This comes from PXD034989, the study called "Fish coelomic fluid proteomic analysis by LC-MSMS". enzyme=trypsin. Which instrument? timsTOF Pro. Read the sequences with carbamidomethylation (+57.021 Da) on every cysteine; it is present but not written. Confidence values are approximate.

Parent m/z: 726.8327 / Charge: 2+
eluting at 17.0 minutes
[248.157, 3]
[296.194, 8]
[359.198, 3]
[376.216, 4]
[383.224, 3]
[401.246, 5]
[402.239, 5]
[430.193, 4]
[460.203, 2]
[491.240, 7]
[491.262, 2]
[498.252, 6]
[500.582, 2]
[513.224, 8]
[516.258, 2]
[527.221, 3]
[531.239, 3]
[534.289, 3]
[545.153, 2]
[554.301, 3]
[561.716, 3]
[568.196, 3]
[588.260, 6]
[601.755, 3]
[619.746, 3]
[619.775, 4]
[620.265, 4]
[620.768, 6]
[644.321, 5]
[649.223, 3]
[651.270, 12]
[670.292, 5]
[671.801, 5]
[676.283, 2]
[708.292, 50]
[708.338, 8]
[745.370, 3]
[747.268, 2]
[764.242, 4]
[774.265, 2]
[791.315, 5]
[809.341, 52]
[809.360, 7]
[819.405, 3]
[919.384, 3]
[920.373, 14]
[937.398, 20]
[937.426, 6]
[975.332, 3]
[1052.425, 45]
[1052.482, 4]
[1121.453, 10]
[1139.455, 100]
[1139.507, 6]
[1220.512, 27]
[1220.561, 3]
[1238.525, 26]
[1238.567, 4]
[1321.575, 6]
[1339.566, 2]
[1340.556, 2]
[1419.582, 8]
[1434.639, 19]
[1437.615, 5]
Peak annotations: 248.157 (y2 +TK), 376.216 (y3 +Q), 491.240 (y4 +D), 651.270 (y5 +C), 708.292 (y6 +G), 809.341 (y7 +T), 937.398 (y8 +Q), 1052.425 (y9 +D), 1139.455 (y10 +S), 1238.525 (y11 +V), 619.775 (y11^2+), 1339.566 (y12 +T), 670.292 (y12^2+), 401.246 (b4), 516.258 (b5 +D), 644.321 (b6 +Q), 745.370 (b7 +T), 359.198 (y3-NH3), 791.315 (y7-H2O), 919.384 (y8-H2O), 920.373 (y8-NH3), 460.203 (y8-H2O^2+), 1121.453 (y10-H2O), 561.716 (y10-NH3^2+), 1220.512 (y11-H2O), 1321.575 (y12-H2O), 296.194 (b3-H2O), 383.224 (b4-H2O), 498.252 (b5-H2O), 430.193 (internal VSDQ)
Possible identities:
#1 LTVSDQTGCDQTK: 99%
Modifications: only the fixed ones; Error: -3.7 ppm; Matched intensity: 74%